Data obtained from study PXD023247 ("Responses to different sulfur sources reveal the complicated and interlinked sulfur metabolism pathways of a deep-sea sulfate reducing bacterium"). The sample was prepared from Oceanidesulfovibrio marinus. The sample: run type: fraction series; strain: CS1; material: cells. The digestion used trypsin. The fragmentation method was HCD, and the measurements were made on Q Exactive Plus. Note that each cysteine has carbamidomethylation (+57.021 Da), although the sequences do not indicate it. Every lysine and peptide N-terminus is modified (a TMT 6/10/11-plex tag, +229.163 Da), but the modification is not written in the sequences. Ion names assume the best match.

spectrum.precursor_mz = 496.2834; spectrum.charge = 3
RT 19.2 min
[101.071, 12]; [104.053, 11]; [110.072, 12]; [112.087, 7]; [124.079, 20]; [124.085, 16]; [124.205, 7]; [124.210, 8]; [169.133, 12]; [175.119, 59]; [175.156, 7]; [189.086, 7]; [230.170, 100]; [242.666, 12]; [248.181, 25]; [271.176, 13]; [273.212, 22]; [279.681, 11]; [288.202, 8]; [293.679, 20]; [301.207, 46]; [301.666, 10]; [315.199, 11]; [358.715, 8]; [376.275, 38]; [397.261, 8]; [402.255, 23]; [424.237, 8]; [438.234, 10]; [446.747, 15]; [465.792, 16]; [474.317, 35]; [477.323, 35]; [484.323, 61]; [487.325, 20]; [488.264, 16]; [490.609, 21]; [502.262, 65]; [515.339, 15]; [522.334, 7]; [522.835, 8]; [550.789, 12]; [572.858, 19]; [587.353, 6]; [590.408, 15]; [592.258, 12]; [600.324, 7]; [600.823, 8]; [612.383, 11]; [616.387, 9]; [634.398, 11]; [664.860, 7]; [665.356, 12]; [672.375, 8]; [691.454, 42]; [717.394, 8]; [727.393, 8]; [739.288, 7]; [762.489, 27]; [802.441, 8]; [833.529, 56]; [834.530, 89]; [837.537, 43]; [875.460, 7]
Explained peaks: 175.12 = y(1) +R, 288.20 = y(2) +L, 484.32 = y(4) +PV, 242.67 = y(4)^2+, 612.38 = y(5) +Q, 293.68 = b(3)^2+ +RAE, 875.46 = b(6) +ASM, 438.23 = b(6)^2+, 502.26 = b(7)^2+ +Q, 550.79 = b(8)^2+ +P, 600.32 = b(9)^2+ +V, 271.18 = y(2)-NH3, 727.39 = b(5)-NH3, 490.61 = precursor-NH3^3+, 101.07 = imm. Q, 104.05 = imm. M, 112.09 = imm. R-NH3, 230.17 = intact tag, 600.82 = b(9)^2+ M+1
Interpretation: RAEASMQPVLR
How sure: 99%
Modifications: only the fixed ones | Chemical formula: C60[13C]4H112N19[15N]O18S | Calculated monoisotopic mass: 1485.8289 Da | Bond coverage: 6 of 10 | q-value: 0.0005 | Precursor neutral mass: 1485.828 Da | Order taken from the database: R1-E3, A4-M6